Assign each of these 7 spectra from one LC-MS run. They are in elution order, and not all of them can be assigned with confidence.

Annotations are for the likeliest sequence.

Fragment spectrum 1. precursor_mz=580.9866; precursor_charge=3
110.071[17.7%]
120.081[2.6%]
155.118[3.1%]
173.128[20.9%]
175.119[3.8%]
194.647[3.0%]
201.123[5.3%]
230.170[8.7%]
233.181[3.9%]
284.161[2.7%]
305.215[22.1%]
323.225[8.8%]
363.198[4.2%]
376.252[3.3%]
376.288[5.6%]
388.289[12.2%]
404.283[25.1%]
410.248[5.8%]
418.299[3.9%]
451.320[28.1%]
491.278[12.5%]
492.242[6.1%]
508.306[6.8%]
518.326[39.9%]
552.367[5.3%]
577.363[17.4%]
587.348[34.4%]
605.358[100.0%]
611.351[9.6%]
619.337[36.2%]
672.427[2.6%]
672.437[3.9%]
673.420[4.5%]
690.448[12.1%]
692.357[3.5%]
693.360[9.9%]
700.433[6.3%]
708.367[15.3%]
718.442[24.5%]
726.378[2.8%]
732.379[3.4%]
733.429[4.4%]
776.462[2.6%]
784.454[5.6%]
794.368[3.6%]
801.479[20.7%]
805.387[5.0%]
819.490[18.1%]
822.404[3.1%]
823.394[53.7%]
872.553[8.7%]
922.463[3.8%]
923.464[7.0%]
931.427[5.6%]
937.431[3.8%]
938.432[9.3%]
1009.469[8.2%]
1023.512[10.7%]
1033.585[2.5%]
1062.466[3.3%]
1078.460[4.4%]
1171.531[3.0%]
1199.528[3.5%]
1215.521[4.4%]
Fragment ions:
  173.13 internal SI-CO
  201.12 internal SI
  305.22 cleaved tag
  376.29 a1
  404.28 b1
  451.32 y1
  518.33 b2
  577.36 a3
  587.35 b3-H2O
  605.36 b3
  611.35 y2
  690.45 a4
  700.43 b4-H2O
  708.37 y3
  718.44 b4
  801.48 b5-H2O
  805.39 y4-H2O
  819.49 b5
  823.39 y4
  922.46 y5
  1023.51 y6
  1033.59 b7
Top hit: (+304.21)-VNSITVDN(-17.03)C(+57.02)K(+304.21)
Reliability: 0.75
Also possible: other (confidence 0.25)
Observed mass: 1739.938 Da

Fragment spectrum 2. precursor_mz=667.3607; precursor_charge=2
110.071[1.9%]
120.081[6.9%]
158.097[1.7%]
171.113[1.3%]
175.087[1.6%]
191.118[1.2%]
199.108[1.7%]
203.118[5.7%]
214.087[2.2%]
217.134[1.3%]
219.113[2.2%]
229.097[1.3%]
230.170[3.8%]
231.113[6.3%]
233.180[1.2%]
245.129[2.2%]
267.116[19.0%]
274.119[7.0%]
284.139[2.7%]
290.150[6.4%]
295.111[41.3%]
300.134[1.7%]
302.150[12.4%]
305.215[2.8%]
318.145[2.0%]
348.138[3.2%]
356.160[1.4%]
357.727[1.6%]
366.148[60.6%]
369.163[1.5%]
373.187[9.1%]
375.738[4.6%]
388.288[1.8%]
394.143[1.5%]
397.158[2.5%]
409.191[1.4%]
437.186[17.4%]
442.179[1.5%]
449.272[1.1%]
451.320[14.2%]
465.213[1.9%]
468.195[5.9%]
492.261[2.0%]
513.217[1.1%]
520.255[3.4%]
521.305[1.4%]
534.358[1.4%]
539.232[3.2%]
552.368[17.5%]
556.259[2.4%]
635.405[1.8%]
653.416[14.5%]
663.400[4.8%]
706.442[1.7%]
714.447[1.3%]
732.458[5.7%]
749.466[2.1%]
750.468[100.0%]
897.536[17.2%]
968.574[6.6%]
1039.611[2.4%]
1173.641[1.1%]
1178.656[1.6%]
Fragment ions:
  120.08 imm. F
  171.11 internal PT-CO
  191.12 internal FA-CO
  199.11 internal PT
  217.13 internal FP-CO
  219.11 internal FA
  231.11 b2-CH4SO
  245.13 internal FP
  267.12 a2
  290.15 internal FAA
  295.11 b2
  302.15 b3-CH4SO
  305.22 cleaved tag
  348.14 b3-H2O
  366.15 b3
  373.19 b4-CH4SO
  375.74 y4(2+)
  409.19 a4
  437.19 b4
  449.27 y5(2+)
  451.32 y1
  520.26 b5-CH4SO
  534.36 y2-H2O
  552.37 y2
  635.41 y3-H2O
  653.42 y3
  732.46 y4-H2O
  750.47 y4
  897.54 y5
  968.57 y6
  1039.61 y7
Top hit: M(+15.99)FAAFPTTK(+304.21)
Reliability: 0.99
Also possible: -
Mods: oxidation on M1 and a TMTpro tag on K9
Chemical formula: C56[13C]7H97N11[15N]2O16S
Theoretical neutral mass: 1332.7072 Da
Matched intensity: 84%
Observed mass: 1332.707 Da

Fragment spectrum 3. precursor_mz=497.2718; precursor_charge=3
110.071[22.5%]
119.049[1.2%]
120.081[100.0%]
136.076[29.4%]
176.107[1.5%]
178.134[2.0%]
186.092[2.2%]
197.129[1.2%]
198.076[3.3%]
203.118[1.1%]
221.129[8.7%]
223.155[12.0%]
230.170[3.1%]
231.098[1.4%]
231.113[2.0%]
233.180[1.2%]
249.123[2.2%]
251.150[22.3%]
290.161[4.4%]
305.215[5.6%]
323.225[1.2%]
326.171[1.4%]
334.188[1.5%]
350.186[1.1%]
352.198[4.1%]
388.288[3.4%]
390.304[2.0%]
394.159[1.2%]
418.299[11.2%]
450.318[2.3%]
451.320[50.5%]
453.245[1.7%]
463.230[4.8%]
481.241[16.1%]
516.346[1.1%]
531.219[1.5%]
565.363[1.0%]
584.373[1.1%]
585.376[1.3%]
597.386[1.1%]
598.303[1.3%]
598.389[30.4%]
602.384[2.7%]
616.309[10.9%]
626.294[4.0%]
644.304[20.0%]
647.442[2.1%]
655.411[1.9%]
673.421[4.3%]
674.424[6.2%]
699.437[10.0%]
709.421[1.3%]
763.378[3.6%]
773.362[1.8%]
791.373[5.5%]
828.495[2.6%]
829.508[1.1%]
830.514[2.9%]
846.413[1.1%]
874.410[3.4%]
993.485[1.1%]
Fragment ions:
  110.07 imm. H
  120.08 imm. F
  136.08 imm. Y
  221.13 internal FT-CO
  223.16 a2
  231.10 internal TE
  231.11 internal FT-H2O
  249.12 internal FT
  251.15 b2
  305.22 cleaved tag
  334.19 b3-H2O
  352.20 b3
  394.16 internal TEY
  451.32 y1
  453.25 a4
  463.23 b4-H2O
  481.24 b4
  598.39 y2
  616.31 a5
  626.29 b5-H2O
  644.30 b5
  699.44 y3
  763.38 a6
  773.36 b6-H2O
  791.37 b6
  828.50 y4-H2O
  874.41 b7-H2O
Top hit: HLTEYFTFK(+304.21)
Reliability: 0.99
Also possible: -
Mods: a TMTpro tag on K9
Chemical formula: C66[13C]7H105N13[15N]2O18
Theoretical neutral mass: 1488.7938 Da
Matched intensity: 83%
Observed mass: 1488.794 Da

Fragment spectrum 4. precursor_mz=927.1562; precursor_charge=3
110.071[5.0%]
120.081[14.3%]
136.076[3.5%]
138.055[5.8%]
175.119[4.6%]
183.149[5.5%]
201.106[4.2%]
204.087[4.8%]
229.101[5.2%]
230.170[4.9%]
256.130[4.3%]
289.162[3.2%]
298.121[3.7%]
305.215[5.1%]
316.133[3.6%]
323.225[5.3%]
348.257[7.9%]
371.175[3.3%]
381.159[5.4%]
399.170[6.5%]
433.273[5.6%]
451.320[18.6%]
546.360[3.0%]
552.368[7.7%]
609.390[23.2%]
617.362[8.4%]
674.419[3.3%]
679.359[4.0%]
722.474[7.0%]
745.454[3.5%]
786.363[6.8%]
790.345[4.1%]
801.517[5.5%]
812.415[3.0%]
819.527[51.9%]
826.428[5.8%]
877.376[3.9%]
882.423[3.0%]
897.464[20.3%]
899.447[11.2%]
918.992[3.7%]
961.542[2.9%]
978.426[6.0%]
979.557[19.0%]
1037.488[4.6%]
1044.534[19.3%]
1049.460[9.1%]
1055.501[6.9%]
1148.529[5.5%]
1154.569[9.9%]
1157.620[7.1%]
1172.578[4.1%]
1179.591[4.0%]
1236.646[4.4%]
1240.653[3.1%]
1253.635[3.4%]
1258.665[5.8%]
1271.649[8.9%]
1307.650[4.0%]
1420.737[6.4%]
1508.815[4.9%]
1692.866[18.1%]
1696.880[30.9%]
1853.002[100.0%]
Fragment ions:
  256.13 b3
  298.12 internal PMS-H2O
  305.22 cleaved tag
  316.13 internal PMS
  371.18 internal LC(+57.02)P
  451.32 y1
  552.37 y2
  609.39 y3
  722.47 y4
  786.36 b8
  801.52 y5-H2O
  819.53 y5
  882.42 b9-NH3
  899.45 b9
  961.54 y6-H2O
  979.56 y6
  1055.50 b11-H2O
  1154.57 b12-H2O
  1172.58 b12
  1253.64 b13-H2O
  1271.65 b13
  1508.82 y11
Top hit: SPAVSTENISSVVPMSTLC(+57.02)PLGTK(+304.21)
Reliability: 0.90
Also possible: -
Mods: carbamidomethylation on C19 and a TMTpro tag on K24
Chemical formula: C113[13C]7H204N28[15N]2O40S2
Theoretical neutral mass: 2778.4468 Da
Matched intensity: 36%
Protein match: RAS guanyl-releasing protein 1 (Rasgrp1, Q9R1K8)
Observed mass: 2778.447 Da

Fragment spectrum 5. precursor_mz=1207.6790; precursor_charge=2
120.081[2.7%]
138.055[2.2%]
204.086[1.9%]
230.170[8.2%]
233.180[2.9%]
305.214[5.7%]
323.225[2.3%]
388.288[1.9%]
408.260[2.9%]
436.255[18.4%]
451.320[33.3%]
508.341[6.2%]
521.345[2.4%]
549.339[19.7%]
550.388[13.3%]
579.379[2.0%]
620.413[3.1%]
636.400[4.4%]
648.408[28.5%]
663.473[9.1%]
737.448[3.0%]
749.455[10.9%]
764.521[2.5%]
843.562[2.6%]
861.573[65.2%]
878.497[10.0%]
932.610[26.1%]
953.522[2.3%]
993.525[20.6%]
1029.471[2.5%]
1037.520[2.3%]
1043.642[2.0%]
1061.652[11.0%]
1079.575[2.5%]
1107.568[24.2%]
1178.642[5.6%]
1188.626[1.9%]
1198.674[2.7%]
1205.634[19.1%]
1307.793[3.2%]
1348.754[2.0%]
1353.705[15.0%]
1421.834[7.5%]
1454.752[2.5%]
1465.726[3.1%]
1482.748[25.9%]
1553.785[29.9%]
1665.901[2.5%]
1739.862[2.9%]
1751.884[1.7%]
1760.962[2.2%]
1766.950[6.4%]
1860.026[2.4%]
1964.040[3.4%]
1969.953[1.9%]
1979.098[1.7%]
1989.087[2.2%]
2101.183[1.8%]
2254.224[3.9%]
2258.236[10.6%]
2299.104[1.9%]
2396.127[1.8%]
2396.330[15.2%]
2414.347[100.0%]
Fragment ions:
  120.08 imm. F
  305.21 cleaved tag
  408.26 a1
  436.26 b1
  451.32 y1
  521.35 a2
  549.34 b2
  550.39 y2
  620.41 a3
  648.41 b3
  663.47 y3
  749.46 b4
  764.52 y4
  843.56 y5-H2O
  861.57 y5
  878.50 b5
  932.61 y6
  993.53 b6
  1043.64 y7-H2O
  1061.65 y7
  1079.58 a7
  1107.57 b7
  1188.63 b8-H2O
  1198.67 p-H2O(2+)
  1307.79 y9
  1353.71 b9
  1421.83 y10
  1454.75 a10
  1465.73 b10-NH3
  1482.75 b10
  1553.79 b11
  1665.90 y12
  1751.88 b13
  1766.95 y13
  1964.04 b15
  1979.10 y15
  2414.35 p
Top hit: (+304.21)-MLVTEDNVFEAPTLVK(+304.21)
Reliability: 0.99
Also possible: -
Mods: a TMTpro tag on the N-terminus and a TMTpro tag on K16
Chemical formula: C97[13C]14H182N20[15N]4O32S
Theoretical neutral mass: 2413.3424 Da
Matched intensity: 82%
Protein match: CD166 antigen (Alcam, O35112)
Observed mass: 2413.343 Da
Termini: one end was not made by the enzyme

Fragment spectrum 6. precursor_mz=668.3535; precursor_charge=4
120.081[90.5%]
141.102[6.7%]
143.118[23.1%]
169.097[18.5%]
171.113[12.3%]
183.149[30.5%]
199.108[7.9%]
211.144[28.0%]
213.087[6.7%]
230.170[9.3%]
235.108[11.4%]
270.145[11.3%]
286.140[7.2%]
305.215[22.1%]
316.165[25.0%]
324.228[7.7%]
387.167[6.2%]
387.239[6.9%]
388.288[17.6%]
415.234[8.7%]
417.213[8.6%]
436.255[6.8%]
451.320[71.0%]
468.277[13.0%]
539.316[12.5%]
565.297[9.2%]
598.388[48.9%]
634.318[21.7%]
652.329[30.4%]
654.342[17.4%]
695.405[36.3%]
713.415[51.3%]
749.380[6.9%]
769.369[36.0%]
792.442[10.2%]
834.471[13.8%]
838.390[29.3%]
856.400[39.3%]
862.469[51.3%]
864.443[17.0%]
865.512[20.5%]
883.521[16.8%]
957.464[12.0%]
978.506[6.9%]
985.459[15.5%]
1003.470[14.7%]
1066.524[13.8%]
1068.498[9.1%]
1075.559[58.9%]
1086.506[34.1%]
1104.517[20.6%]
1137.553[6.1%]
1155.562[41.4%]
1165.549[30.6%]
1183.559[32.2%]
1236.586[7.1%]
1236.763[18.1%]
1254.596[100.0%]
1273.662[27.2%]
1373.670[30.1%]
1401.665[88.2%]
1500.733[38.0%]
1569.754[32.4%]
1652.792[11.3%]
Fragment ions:
  120.08 imm. F
  141.10 internal PA-CO
  143.12 internal GI-CO
  169.10 internal PA
  171.11 internal GI
  235.11 internal SF
  286.14 internal GID
  305.22 cleaved tag
  316.17 internal PAF
  415.23 internal PAFV
  451.32 y1
  468.28 b1
  539.32 b2
  598.39 y2
  654.34 b3
  695.41 y3-H2O
  713.42 y3
  769.37 b4
  834.47 y13(2+)
  838.39 b5-H2O
  856.40 b5
  865.51 y5-H2O
  883.52 y5
  985.46 b6-H2O
  1003.47 b6
  1068.50 b7-H2O
  1086.51 b7
  1155.56 a8
  1165.55 b8-H2O
  1183.56 b8
  1236.59 b9-H2O
  1254.60 b9
  1373.67 a10
  1401.67 b10
  1500.73 b11
  1569.75 b12-H2O
Top hit: (+304.21)-YADDSFT(-18.01)PAFVSTVGIDFK(+304.21)
Reliability: 0.85
Also possible: other (confidence 0.15)
Mods: a TMTpro tag on the N-terminus, dehydration on T7 and a TMTpro tag on K19
Chemical formula: C113[13C]14H186N22[15N]4O36
Theoretical neutral mass: 2669.3874 Da
Matched intensity: 70%
Observed mass: 2669.385 Da

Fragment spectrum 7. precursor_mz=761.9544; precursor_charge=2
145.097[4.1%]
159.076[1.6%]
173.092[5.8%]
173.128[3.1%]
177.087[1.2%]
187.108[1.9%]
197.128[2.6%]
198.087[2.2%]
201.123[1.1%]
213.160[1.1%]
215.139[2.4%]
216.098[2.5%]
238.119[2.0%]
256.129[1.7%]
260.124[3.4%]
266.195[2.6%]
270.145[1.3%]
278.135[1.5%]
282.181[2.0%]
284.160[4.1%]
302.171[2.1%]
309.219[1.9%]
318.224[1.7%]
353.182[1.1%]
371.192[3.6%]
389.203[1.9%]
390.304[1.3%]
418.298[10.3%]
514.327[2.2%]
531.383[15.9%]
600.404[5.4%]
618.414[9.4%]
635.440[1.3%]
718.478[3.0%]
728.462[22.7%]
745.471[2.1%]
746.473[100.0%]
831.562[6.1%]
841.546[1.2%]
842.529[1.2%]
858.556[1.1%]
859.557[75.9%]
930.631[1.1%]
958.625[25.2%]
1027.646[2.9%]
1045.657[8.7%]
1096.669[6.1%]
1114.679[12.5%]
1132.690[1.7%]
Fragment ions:
  145.10 internal TA-CO
  159.08 y2-H2O
  173.09 internal TA
  173.13 internal IS-CO
  177.09 y2
  187.11 internal VS
  197.13 internal IT-H2O
  198.09 internal SQ-H2O
  201.12 internal IS
  213.16 internal IV
  215.14 internal IT
  216.10 internal SQ
  260.12 y3-H2O
  278.14 y3
  284.16 internal SIT-H2O
  302.17 internal SIT
  389.20 internal SSIT
  390.30 a1
  418.30 b1
  531.38 b2
  600.40 b3-H2O
  618.41 b3
  718.48 a4
  728.46 b4-H2O
  746.47 b4
  831.56 a5
  841.55 b5-H2O
  842.53 b5-NH3
  859.56 b5
  930.63 a6
  958.63 b6
  1027.65 b7-H2O
  1045.66 b7
  1114.68 b8-H2O
  1132.69 b8
Top hit: (+304.21)-LISQIVSSITAS
Reliability: 0.99
Also possible: -
Mods: a TMTpro tag on the N-terminus
Chemical formula: C61[13C]7H120N14[15N]2O22
Theoretical neutral mass: 1521.8939 Da
Matched intensity: 92%
Observed mass: 1521.894 Da
Termini: one end was not made by the enzyme

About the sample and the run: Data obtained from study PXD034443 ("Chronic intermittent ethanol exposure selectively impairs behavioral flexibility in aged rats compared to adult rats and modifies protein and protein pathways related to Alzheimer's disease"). The sample derives from Rattus norvegicus. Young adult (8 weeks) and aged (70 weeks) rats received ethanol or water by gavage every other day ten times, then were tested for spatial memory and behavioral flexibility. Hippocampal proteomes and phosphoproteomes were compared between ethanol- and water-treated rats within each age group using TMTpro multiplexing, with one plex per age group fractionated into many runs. Sample conditions: material: hippocampus; time: young adult (8 weeks old at start); tmt mix: ethanol gavage and water gavage rats; fraction: 5. Digestion of the proteins employed trypsin. Data were collected on Q Exactive HF.